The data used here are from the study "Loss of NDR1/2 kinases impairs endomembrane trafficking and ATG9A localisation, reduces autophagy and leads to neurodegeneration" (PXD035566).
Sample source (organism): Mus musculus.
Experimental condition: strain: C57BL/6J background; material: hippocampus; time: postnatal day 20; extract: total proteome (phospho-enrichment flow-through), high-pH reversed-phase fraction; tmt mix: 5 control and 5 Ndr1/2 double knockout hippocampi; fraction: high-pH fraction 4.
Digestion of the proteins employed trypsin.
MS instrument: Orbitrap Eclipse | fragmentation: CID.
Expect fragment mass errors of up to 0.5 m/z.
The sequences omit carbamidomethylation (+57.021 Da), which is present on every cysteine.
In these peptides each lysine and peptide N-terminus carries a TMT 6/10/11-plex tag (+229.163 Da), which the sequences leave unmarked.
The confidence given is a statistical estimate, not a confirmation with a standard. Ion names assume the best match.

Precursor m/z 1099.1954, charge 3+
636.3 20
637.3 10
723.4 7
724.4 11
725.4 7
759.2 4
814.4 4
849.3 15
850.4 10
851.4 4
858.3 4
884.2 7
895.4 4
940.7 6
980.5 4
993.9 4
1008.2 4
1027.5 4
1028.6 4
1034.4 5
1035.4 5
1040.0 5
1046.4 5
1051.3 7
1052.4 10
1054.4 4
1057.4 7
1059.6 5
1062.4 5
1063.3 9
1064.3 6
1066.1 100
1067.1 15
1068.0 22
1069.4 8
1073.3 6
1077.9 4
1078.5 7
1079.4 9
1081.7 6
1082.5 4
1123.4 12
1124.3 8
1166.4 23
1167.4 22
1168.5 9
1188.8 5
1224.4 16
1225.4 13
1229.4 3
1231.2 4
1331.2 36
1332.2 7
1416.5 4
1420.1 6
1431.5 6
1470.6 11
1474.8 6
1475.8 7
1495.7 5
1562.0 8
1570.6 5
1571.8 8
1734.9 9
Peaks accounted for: 1066.1 is y19^2+, 1166.4 is b9, 636.3 is y5, 1224.4 is y22^2+, 849.3 is b6, 1123.4 is y20^2+, 637.3 is y5 13C, 1063.3 is b18^2+, 1051.3 is b8, 1416.5 is y13
Interpretation: QTGSMDSDDFRALLISTGYSLGDAEFNR, fairly confident, 90%
Modified residues: only the fixed ones | Elemental formula: C138[13C]4H220N37[15N]O50S | Intensity explained: 35% | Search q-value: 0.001 | Source protein: Actinin alpha 4 (Actn4, A0A1L1SV25) | Residues: 807-834 | Taxon: Mus musculus